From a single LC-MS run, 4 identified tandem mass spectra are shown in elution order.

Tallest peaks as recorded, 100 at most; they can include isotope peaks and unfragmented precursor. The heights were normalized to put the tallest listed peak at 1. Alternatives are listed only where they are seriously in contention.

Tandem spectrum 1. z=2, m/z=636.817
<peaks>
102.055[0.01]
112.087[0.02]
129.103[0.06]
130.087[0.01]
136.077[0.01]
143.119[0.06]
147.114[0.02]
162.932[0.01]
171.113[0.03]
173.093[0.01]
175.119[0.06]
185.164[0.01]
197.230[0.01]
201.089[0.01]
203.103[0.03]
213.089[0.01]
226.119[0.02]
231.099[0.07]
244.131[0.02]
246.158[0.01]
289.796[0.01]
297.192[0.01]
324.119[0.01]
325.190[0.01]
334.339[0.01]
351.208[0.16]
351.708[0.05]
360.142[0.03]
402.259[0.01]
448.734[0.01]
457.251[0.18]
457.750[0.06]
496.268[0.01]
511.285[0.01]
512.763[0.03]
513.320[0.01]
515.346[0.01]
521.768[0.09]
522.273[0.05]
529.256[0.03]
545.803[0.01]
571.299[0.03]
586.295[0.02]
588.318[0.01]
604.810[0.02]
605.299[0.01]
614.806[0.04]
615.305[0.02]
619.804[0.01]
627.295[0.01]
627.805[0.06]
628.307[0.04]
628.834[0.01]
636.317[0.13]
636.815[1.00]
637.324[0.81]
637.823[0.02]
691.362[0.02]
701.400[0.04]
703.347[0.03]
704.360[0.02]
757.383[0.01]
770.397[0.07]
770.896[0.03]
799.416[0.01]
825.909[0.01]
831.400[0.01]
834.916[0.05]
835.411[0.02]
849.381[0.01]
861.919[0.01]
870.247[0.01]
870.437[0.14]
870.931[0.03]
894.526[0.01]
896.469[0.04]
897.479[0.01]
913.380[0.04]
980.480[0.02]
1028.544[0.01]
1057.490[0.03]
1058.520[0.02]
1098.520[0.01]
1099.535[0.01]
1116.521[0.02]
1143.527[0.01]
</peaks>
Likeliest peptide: TEEPDLGEARR [0.99]
What each peak is:
ion	m/z
Imm-E	102.055
Imm-R-NH3	112.087
int(LG-CO)	143.119
int(LG)	171.113
int(EA-CO)	173.093
y1	175.119
int(EA)	201.089
a2	203.103
b2-H2O	213.089
b2	231.099
y6 2+	351.208
y6 2+ isotope	351.708
b3	360.142
y3	402.259
y8-NH3 2+	448.734
y8 2+	457.251
y8 2+ isotope	457.750
y9-H2O 2+	512.763
y9 2+	521.768
y9 2+ isotope	522.273
y5-NH3	571.299
y10 2+	586.295
y5	588.318
p-H2O 2+	627.805
p-H2O 2+ isotope	628.307
p 2+	636.815
y6	701.400
y7-NH3	799.416
y8-NH3	896.469
y8-NH3 isotope	897.479
b10	1098.520

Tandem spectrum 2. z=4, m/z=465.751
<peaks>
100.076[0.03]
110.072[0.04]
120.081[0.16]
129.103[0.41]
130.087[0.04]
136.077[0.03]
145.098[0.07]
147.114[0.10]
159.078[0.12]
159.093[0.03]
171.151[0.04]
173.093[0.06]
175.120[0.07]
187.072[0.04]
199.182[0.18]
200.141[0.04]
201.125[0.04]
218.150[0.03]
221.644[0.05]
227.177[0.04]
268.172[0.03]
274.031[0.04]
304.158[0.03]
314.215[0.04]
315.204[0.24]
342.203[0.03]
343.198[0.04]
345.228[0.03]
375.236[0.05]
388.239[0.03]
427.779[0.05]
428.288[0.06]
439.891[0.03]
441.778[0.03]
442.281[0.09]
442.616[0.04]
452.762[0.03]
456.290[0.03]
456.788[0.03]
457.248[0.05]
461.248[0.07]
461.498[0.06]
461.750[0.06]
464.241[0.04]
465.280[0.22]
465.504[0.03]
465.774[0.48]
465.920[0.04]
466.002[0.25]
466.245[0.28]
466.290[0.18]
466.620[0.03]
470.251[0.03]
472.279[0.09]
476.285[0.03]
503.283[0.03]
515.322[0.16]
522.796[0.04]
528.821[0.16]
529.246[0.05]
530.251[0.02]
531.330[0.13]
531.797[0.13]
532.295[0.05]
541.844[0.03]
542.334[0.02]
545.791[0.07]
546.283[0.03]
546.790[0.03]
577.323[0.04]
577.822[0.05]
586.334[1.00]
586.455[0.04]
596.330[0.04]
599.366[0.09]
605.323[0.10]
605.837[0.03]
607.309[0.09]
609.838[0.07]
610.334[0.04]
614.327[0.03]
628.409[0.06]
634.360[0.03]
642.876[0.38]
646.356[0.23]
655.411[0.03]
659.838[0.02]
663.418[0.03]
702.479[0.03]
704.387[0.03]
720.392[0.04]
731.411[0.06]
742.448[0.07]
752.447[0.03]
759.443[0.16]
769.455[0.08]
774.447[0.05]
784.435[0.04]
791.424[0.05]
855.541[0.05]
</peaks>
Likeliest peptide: ERENLKDRFETPGLR [0.90]
What each peak is:
ion	m/z
Imm-F	120.081
y1	175.120
y4 2+	221.644
y3	345.228
b10 3+	439.891
y4	442.281
p-H2O 4+	461.248
p-NH3 4+	461.498
p-NH3 4+ isotope	461.750
b4	529.246
b4 isotope	530.251
y9 2+	545.791
y10 2+	609.838
y10 2+ isotope	610.334
Likely co-fragmented peptide: AKDKVLNISIPAK (3+), giving y1 147.114, b2 200.141, y2 218.150, y3 315.204, y4 428.288, y5 515.322, b5 542.334, y6 628.409, y7 742.448, y8 855.541

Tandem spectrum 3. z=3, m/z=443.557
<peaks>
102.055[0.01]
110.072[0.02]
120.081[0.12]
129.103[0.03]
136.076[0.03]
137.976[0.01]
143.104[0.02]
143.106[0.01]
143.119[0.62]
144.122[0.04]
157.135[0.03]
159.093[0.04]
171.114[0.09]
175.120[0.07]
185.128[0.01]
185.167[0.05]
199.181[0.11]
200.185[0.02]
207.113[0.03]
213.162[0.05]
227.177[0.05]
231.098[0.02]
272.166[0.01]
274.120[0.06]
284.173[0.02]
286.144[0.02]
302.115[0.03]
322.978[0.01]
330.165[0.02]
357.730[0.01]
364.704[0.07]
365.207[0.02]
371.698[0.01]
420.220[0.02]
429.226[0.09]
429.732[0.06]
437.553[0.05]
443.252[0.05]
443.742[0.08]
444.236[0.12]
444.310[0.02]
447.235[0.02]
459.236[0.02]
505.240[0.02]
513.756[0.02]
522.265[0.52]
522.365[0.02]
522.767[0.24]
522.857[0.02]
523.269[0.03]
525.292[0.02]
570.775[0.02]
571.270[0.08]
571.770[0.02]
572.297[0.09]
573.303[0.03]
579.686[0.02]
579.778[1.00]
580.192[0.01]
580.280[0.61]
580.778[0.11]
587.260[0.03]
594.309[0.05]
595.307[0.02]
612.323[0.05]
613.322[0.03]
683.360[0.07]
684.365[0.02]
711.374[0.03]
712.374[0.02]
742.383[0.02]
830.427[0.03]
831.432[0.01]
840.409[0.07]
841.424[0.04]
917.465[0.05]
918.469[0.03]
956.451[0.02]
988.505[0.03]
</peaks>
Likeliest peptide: GIDWERPNWR [0.99]
What each peak is:
ion	m/z
Imm-E	102.055
a2	143.119
a2 isotope	144.122
Imm-W	159.093
b2	171.114
y1	175.120
int(DW-CO)	274.120
b3	286.144
int(DW)	302.115
y5 2+	364.704
y5 2+ isotope	365.207
y6-H2O 2+	420.220
y6 2+	429.226
p-H2O 3+	437.553
y7-NH3 2+	513.756
y7 2+	522.265
y7 2+ isotope	522.767
y7 2+ 2nd isotope	523.269
y8-H2O 2+	570.775
y8-NH3 2+	571.270
y8-NH3 2+ isotope	571.770
y4	572.297
y4 isotope	573.303
y8 2+	579.778
y8 2+ isotope	580.280
y8 2+ 2nd isotope	580.778
int(DWER)	587.260
y5-NH3	711.374
y5-NH3 isotope	712.374
y6-NH3	840.409
Likely co-fragmented peptide: IILASFASNVHR (3+), giving b2 227.177, y4 525.292, y5 612.323, y6 683.360, y7 830.427, y8 917.465, y9 988.505

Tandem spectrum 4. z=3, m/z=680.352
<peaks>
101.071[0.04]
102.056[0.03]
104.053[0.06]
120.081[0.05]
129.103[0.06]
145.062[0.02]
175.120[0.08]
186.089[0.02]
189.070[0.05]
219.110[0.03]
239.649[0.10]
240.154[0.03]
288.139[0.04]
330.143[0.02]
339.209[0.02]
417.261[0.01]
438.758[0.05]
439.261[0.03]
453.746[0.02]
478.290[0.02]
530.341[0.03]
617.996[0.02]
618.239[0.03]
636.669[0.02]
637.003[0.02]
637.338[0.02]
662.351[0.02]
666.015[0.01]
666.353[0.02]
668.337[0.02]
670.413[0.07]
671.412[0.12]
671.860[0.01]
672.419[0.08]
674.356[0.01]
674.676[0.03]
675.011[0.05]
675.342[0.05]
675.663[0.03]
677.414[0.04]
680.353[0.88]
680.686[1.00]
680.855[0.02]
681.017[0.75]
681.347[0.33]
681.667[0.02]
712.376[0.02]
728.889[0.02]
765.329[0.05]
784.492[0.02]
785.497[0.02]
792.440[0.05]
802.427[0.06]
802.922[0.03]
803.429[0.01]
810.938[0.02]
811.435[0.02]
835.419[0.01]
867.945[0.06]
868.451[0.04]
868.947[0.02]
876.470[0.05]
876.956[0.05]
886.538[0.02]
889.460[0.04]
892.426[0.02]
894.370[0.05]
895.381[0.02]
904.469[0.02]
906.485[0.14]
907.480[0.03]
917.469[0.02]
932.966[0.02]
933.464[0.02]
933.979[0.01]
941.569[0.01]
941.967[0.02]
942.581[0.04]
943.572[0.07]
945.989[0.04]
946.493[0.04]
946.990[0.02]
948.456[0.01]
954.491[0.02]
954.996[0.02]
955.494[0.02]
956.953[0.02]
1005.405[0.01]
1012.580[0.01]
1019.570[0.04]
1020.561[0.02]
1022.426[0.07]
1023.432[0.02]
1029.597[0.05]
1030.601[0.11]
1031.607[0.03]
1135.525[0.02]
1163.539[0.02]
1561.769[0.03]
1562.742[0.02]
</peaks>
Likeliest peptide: MGVMFNRTPEGLLDFRR [0.99]
What each peak is:
ion	m/z
Imm-E	102.056
Imm-M	104.053
Imm-F	120.081
y1	175.120
b2	189.070
y3 2+	239.649
b3	288.139
y7 2+	438.758
y7 2+ isotope	439.261
y3	478.290
y16 3+	636.669
y16 3+ isotope	637.003
y16 3+ 2nd isotope	637.338
p-NH3 3+	674.676
p-NH3 3+ isotope	675.011
p-NH3 3+ 2nd isotope	675.342
p 3+	680.353
p 3+ isotope	680.686
p 3+ 2nd isotope	681.017
p 3+ 3rd isotope	681.347
y12-NH3 2+	728.889
y13-NH3 2+	802.427
y13 2+	810.938
y13 2+ isotope	811.435
y14-NH3 2+	867.945
y14-NH3 2+ isotope	868.451
y14-NH3 2+ 2nd isotope	868.947
b16 2+	932.966
b16 2+ isotope	933.464
y16-NH3 2+	945.989
y16-NH3 2+ isotope	946.493
y16-NH3 2+ 2nd isotope	946.990
b10	1163.539
b14	1561.769
Likely co-fragmented peptide: KENMDFEQINDFLNKR (3+), giving y3 417.261, y4 530.341, y5 677.414, b6 765.329, y6 792.440, b7 894.370, y7 906.485, y8 1019.570, b8 1022.426

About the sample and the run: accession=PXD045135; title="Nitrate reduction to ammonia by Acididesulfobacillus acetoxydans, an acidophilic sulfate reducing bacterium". The sample was prepared from Acididesulfobacillus acetoxydans. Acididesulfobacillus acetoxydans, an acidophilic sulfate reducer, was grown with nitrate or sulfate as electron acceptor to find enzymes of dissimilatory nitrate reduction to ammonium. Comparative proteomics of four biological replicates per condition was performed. Recorded for this sample: strain: DSM 29876; material: cells; medium: anoxic basal medium with glycerol and yeast extract; time: mid-exponential phase; treatment: nitrate as electron acceptor (20 mM nitrate). Peptides were produced with trypsin as the protease. MS/MS on Orbitrap Exploris 480, fragmentation by HCD.